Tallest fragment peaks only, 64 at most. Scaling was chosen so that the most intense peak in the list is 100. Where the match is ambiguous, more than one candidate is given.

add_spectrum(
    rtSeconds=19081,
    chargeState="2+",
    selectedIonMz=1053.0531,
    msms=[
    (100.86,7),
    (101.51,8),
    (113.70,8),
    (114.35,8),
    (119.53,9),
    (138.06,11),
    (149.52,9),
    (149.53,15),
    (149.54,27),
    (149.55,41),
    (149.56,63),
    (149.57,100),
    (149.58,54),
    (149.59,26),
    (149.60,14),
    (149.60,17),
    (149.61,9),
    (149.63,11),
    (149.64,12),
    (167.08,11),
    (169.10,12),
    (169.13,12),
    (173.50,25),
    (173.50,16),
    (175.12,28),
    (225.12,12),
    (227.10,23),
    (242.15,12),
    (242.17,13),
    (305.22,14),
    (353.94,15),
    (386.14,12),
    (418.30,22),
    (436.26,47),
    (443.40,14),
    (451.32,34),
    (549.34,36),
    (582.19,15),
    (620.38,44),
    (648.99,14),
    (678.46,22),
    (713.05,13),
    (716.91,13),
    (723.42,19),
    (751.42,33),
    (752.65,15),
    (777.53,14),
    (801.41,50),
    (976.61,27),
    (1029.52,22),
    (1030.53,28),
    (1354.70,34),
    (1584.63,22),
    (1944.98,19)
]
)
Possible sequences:
1. [TMTpro]-MLAMPLDLDALSPEER | probable
Formula: C85[13C]7H154N20[15N]2O29S2; Theoretical neutral mass: 2104.0869 Da; Matched intensity: 29%; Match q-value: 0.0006; Protein: Large ribosomal subunit protein mL55 (Mrpl55, Q9CZ83); Taxon: Mus musculus; Neutral mass: 2104.092 Da
Peak assignments: 175.12: y1, 305.22: whole tag, 436.26: b1, 549.34: b2, 620.38: b3, 723.42: a4, 751.42: b4, 801.41: y7, 1029.52: y9, 1030.53: y9 isotope, 1354.70: y12

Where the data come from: The sample under study is from Mus musculus. enzyme=trypsin. Mass spectrometer: Orbitrap Fusion. Fragmentation method: HCD.